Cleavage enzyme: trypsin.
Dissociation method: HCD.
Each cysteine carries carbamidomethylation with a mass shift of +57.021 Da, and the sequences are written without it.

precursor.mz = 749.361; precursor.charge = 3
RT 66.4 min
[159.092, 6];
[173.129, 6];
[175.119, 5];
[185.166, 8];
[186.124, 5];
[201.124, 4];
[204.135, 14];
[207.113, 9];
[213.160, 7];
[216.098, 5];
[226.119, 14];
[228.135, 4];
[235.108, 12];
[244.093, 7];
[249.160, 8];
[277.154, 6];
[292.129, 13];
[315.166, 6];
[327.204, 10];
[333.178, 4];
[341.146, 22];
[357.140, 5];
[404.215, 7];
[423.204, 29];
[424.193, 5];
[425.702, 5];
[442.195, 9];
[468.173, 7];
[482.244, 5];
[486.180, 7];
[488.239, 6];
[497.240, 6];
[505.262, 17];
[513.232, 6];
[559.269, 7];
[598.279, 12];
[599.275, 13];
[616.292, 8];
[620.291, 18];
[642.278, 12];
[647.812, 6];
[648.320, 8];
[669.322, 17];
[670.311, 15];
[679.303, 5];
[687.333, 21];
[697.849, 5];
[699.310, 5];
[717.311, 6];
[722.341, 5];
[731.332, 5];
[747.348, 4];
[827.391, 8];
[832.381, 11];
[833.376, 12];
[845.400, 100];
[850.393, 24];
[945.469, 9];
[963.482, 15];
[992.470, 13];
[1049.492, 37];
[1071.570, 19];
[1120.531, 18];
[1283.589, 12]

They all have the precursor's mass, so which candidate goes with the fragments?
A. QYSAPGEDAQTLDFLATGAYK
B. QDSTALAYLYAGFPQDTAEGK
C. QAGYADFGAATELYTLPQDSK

Answer: B (QDSTALAYLYAGFPQDTAEGK).

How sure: almost certain
Identified fragments:
m/z 204.135: y2
m/z 333.178: y3
m/z 404.215: y4
m/z 505.262: y5
m/z 620.291: y6
m/z 845.400: y8
m/z 423.204: y8²⁺
m/z 992.470: y9
m/z 1049.492: y10
m/z 1120.531: y11
m/z 1283.589: y12
m/z 244.093: b2
m/z 616.292: b6
m/z 687.333: b7
m/z 850.393: b8
m/z 963.482: b9
m/z 186.124: y2-H2O
m/z 315.166: y3-H2O
m/z 488.239: y5-NH3
m/z 827.391: y8-H2O
m/z 486.180: b5-NH3
m/z 598.279: b6-H2O
m/z 599.275: b6-NH3
m/z 669.322: b7-H2O
m/z 670.311: b7-NH3
m/z 832.381: b8-H2O
m/z 833.376: b8-NH3
m/z 945.469: b9-H2O
m/z 216.098: a2
m/z 207.113: internal-AY-CO
m/z 226.119: internal-PQ
m/z 235.108: internal-AY
m/z 249.160: internal-YL-CO
m/z 277.154: internal-YL
m/z 292.129: internal-YAG
m/z 341.146: internal-PQD
m/z 442.195: internal-PQDT
m/z 513.232: internal-PQDTA
m/z 642.278: internal-PQDTAE